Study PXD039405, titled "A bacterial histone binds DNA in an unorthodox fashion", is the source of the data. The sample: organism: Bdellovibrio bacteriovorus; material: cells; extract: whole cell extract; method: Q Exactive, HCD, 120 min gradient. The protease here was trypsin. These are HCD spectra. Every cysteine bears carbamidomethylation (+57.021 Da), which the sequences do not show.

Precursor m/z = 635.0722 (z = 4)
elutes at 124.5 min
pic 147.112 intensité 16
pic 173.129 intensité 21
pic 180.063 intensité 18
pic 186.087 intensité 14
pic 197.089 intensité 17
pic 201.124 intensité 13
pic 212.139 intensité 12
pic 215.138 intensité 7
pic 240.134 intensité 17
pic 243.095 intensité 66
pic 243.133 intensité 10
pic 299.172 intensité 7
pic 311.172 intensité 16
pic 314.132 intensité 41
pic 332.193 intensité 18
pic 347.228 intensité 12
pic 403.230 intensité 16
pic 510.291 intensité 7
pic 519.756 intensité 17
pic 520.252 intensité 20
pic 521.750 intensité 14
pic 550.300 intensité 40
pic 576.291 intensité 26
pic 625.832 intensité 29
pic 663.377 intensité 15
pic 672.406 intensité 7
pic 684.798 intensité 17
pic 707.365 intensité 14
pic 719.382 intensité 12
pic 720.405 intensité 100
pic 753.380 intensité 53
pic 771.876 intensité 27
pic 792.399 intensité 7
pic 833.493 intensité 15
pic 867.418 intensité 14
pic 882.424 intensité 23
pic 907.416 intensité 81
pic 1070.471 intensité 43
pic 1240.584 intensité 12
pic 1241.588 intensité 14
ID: KLQDPFGHDLVYELEGGEYSLK
Confidence: very likely
Formula: C116H173N27O37
Mass error: +4.4 ppm
Backbone bonds with an ion: 10 of 21
Taxon: Bdellovibrio bacteriovorus
Order not fixed by the main ion series: K1-D9, G16-E18, S20-L21
Matched peaks: y1 = 147.112, y3 = 347.228, y4 = 510.291, b9^2 = 519.756, b10^2 = 576.291, b11^2 = 625.832, b12^2 = 707.365, y7 = 753.380, b13^2 = 771.876, y15-H2O^2 = 867.418, y8 = 882.424